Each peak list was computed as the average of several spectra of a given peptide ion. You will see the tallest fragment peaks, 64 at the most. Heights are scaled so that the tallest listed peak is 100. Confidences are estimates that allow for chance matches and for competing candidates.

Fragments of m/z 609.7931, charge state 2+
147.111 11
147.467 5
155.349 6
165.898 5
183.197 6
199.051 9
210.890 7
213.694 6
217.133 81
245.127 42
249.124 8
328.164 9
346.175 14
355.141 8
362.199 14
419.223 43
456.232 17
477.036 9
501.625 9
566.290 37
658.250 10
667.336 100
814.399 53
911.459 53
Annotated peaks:
- y7, 667.34
- int PF-28, 217.13
- y8, 814.40
- y9, 911.46
- y5, 419.22
- int PF, 245.13
- y6, 566.29
- y9^2, 456.23
- int PFT, 346.18
- y4, 362.20
- y1, 147.11
- int PFT-18, 328.16
- int FT, 249.12
Leading candidate: SGYPFTFGGGTK - 0.99
Modified residues: none
Formula: C57H79N13O17
Residues the ladder does not order: S1-Y3, G9-T11

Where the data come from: Fragmentation mode: HCD.